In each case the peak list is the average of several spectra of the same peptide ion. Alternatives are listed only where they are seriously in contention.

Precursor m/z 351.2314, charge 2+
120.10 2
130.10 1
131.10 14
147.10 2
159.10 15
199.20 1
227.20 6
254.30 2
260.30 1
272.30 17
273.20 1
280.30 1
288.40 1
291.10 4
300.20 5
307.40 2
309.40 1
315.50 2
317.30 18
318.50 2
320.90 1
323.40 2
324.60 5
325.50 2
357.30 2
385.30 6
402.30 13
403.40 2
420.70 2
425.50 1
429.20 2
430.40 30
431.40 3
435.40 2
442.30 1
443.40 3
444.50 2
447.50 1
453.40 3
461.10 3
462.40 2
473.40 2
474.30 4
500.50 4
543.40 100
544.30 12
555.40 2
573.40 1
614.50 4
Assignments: 317.30 = y3 | 430.40 = y4 | 543.40 = y5 | 614.50 = y6 | 159.10 = b2 | 385.30 = b4 | 555.40 = b6 | 300.20 = y3-NH3 | 131.10 = a2 | 357.30 = a4 | 272.30 = b3 or y5 2+ | 431.40 = y4 M+1 | 544.30 = y5 M+1
First choice: SALLLGK [0.85]; alternatively AVTLGLK [0.10]
The evidence is split between these peptides.
PTMs: none; Molecular formula: C32H60N8O9; Calculated mass: 700.4483 Da; Matched intensity: 73%; Protein: Putative uncharacterized protein YgaQ (ygaQ, P76616); Location: 734-740

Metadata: This one is from Escherichia coli. Method used for fragmentation: CID. Low-resolution MS/MS; allow 0.5 m/z on fragment masses.